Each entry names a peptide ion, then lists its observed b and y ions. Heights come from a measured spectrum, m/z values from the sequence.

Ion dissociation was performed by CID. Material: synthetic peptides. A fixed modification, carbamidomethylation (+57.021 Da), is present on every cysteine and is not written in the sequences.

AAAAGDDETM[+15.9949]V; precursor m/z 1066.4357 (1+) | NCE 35
366.1693 9 y3
457.2041 5 b6
495.2119 7 y4
572.2311 14 b7
610.2389 10 y5
701.2737 35 b8
725.2658 6 y6
782.2873 38 y7
802.3214 55 b9
853.3244 100 y8
924.3615 100 y9
949.3568 90 b10
995.3986 5 y10

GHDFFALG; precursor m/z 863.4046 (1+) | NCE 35
310.1146 1 b3
457.1830 3 b4
604.2514 14 b5
675.2885 35 b6
788.3726 100 b7

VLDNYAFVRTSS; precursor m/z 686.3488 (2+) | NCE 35
213.1598 3 b2
294.1296 5 y3
328.1867 4 b3
442.2296 4 b4
450.2307 100 y4
465.7376 2 y8++
522.7591 1 y9++
539.7877 9 b9++
549.2991 41 y5
580.2725 6 y10++
590.3115 17 b10++
605.2930 28 b5
633.8275 42 b11++
636.8146 9 y11++
676.3301 24 b6
696.3675 48 y6
767.4046 67 y7
823.3985 12 b7
922.4669 33 b8
930.4680 12 y8
1044.5109 9 y9
1078.5680 26 b9
1159.5378 27 y10
1179.6157 9 b10